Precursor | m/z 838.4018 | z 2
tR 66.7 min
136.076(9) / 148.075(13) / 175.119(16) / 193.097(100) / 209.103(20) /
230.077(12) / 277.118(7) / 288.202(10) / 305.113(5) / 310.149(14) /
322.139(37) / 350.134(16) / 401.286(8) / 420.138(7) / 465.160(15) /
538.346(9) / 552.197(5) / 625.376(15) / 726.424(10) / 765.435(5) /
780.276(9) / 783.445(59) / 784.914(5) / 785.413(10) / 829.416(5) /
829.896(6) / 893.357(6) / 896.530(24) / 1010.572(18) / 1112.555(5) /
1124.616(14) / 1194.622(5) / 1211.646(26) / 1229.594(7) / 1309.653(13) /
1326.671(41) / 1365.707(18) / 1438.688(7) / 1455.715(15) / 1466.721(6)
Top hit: (+57.02)-YEDSNNLGTSHLLR, 0.85
PTMs: carbamidomethylation on the N-terminus | Elemental formula: C70H110N22O26 | Calculated mass: 1674.7962 Da | Backbone bonds with an ion: 13 of 13
Assignments: [(136.076, "Imm-Y"), (175.119, "y1"), (193.097, "a1"), (288.202, "y2"), (322.139, "a2"), (350.134, "b2"), (401.286, "y3"), (465.160, "b3"), (538.346, "y4"), (552.197, "b4"), (625.376, "y5"), (726.424, "y6"), (765.435, "y7-H2O"), (780.276, "b6"), (783.445, "y7"), (829.896, "parent-NH3^2"), (893.357, "b7"), (896.530, "y8"), (1010.572, "y9"), (1124.616, "y10"), (1194.622, "y11-NH3"), (1211.646, "y11"), (1309.653, "y12-NH3"), (1326.671, "y12"), (1438.688, "y13-NH3"), (1455.715, "y13")]

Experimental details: Biological source: Mus musculus. Conditions of this sample: genotype: wild type. Enzyme used for proteolysis: trypsin. The peptide ions were fragmented by HCD; the mass spectrometer was Q Exactive Plus.